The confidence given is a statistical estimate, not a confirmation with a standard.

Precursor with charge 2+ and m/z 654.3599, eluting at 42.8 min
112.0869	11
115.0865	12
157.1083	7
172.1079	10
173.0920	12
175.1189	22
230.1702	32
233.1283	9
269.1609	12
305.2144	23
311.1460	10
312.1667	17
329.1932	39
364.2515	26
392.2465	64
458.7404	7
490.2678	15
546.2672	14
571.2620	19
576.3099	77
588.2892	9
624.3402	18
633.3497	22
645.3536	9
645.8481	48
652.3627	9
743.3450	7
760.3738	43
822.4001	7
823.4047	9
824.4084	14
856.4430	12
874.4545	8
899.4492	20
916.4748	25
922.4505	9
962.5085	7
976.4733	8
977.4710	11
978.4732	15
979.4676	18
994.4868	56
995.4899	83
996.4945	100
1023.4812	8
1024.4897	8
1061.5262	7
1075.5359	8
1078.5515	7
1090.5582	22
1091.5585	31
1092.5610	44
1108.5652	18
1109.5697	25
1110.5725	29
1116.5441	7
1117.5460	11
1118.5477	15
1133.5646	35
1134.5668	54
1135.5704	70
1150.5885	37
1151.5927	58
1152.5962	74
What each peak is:
- b1, 392.2465
- prec-NH3 2+, 645.8481
- y3, 329.1932
- a1, 364.2515
- y9, 916.4748
- intact tag, 305.2144
- y1, 175.1189
- y9-NH3, 899.4492
- y3-NH3, 312.1667
- b7 2+, 490.2678
- imm. R-NH3, 112.0869
- prec-H2O 2+, 645.3536
- b3, 652.3627
- y1-H2O, 157.1083
- b7-NH3, 962.5085
- y9 2+, 458.7404
Candidates:
1. (tmtpro)-SPYGGGRPGR (prob. 0.90)
Mods: a TMTpro tag on the N-terminus
Calculated monoisotopic mass: 1306.7067 Da
Precursor error: -1.1 ppm
Backbone bonds with an ion: 4 of 9
Organism: Homo sapiens
Observed mass: 1306.705 Da
Order not fixed by the main ion series: P2-Y3, G4-R7, P8-G9

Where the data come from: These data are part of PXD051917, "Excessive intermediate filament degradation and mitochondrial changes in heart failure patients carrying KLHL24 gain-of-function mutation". This sample is of Homo sapiens origin. Digested with trypsin. Mass spectrometer Orbitrap Exploris 480, fragmentation HCD.